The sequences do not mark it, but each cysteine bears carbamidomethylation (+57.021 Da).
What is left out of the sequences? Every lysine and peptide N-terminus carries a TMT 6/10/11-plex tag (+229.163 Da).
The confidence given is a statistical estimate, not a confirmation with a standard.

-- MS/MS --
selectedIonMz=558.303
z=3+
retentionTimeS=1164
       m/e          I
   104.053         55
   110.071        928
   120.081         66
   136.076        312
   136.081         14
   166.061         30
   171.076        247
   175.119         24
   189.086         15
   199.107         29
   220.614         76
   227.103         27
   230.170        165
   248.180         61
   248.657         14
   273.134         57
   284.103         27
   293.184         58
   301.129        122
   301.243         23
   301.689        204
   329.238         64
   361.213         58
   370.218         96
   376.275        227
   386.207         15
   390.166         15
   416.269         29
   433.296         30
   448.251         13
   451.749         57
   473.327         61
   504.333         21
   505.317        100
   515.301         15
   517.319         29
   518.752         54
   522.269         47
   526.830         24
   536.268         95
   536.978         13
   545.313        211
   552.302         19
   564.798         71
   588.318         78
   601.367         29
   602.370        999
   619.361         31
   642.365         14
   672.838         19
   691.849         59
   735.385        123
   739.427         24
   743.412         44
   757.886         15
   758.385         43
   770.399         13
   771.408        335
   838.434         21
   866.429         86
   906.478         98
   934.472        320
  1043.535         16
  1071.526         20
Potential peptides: {"VSEPEYHPEK": 0.99}
Modified residues: only the fixed ones
Chemical formula: C70[13C]8H119N15[15N]2O23
Calculated monoisotopic mass: 1671.8874 Da
Bond coverage: 9 of 9
Source protein: Histone deacetylase (DQK91_07335, A0A6P1ZJ03)
Protein's organism: Oceanidesulfovibrio marinus
Precursor neutral mass: 1671.887 Da
Annotated peaks: imm H at 110.071 | imm Y at 136.076 | internal EP-CO at 199.107 | internal EP at 227.103 | tag ion at 230.170 | internal YH-CO at 273.134 | internal YH at 301.129 | a1 at 301.243 | y3++ at 301.689 | b1 at 329.238 | y4-H2O++ at 361.213 | y4++ at 370.218 | y1 at 376.275 | internal PEY at 390.166 | b2 at 416.269 | y5++ at 451.749 | y2 at 505.317 | a3 at 517.319 | b7++ at 536.268 | b3 at 545.313 | prec-H2O+++ at 552.302 | y7++ at 564.798 | y3 at 602.370 | b4 at 642.365 | y9++ at 672.838 | y4 at 739.427 | a5 at 743.412 | b5 at 771.408 | a6 at 906.478 | b6 at 934.472 | a7 at 1043.535 | b7 at 1071.526

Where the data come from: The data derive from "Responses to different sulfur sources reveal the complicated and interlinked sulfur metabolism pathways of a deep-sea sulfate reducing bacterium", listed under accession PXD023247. Sample species: Oceanidesulfovibrio marinus. Sample conditions: run type: fraction series; strain: CS1; material: cells. The enzyme used for digestion was trypsin. Instrument: Q Exactive Plus; fragmentation: HCD.